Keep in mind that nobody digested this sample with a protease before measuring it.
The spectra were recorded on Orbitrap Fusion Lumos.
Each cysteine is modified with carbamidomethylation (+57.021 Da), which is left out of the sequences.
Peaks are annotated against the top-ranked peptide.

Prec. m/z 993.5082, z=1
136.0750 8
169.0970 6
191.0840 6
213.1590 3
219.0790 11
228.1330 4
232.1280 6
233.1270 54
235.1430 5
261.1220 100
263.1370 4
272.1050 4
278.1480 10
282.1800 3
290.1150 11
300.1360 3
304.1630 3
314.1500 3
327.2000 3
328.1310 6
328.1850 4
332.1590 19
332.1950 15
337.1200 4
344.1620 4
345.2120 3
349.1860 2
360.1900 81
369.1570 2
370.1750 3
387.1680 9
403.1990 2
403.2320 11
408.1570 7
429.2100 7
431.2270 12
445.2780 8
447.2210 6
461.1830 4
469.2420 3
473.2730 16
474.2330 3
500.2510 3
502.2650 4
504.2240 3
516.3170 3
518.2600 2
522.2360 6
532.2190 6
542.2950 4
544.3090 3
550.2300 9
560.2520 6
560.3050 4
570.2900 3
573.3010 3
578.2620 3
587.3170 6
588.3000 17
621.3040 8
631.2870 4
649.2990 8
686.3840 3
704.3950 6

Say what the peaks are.
136.0750	imm(Y)
191.0840	a2
219.0790	b2
232.1280	y2
290.1150	b3
327.2000	y3-H2O
345.2120	y3
369.1570	b4-H2O
387.1680	b4
522.2360	a5
532.2190	b5-H2O
550.2300	b5
621.3040	a6
631.2870	b6-H2O
649.2990	b6
704.3950	y6

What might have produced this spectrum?
SMAPYVLNV
Probability correct: 99%

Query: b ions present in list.
b2, b3, b4, b5 and b6.

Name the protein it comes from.
Interleukin-27 subunit beta (EBI3, Q14213, Homo sapiens), residues 98 to 106.

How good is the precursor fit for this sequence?
The m/z should be 993.5074 in theory, so the error is +0.8 ppm.